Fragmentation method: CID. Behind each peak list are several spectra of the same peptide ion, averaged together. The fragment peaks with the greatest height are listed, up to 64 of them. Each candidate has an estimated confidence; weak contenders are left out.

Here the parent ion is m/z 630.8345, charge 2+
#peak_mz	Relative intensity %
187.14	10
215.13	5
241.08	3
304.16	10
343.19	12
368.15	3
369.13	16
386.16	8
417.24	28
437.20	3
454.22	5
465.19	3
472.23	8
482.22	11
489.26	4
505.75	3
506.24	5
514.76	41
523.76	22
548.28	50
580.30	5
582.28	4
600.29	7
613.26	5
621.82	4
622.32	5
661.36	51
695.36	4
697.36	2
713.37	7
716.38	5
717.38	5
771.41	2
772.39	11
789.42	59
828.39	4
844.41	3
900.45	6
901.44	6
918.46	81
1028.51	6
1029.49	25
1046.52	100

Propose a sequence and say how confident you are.
TIQEQLMLER, 0.99

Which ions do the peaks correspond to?
m/z 187.14: a2
m/z 215.13: b2
m/z 304.16: y2
m/z 343.19: b3
m/z 368.15: internal-QEQ-18
m/z 386.16: internal-QEQ
m/z 417.24: y3
m/z 454.22: b4-18
m/z 472.23: b4
m/z 514.76: y8-18^2+
m/z 523.76: y8^2+
m/z 548.28: y4
m/z 580.30: y9^2+
m/z 582.28: b5-18
m/z 600.29: b5
m/z 621.82: prec-18^2+
m/z 622.32: prec-17^2+
m/z 661.36: y5
m/z 695.36: b6-18
m/z 713.37: b6
m/z 771.41: y6-18
m/z 772.39: y6-17
m/z 789.42: y6
m/z 844.41: b7
m/z 900.45: y7-18
m/z 901.44: y7-17
m/z 918.46: y7
m/z 1028.51: y8-18
m/z 1029.49: y8-17
m/z 1046.52: y8

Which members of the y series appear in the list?
y2, y3, y4, y5, y6, y7, y8 and y9.

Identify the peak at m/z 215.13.
The annotation at m/z 215.13 is b2, which stands for the first 2 residues (TI), charge 1+.

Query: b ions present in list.
b2, b3, b4, b5, b6 and b7.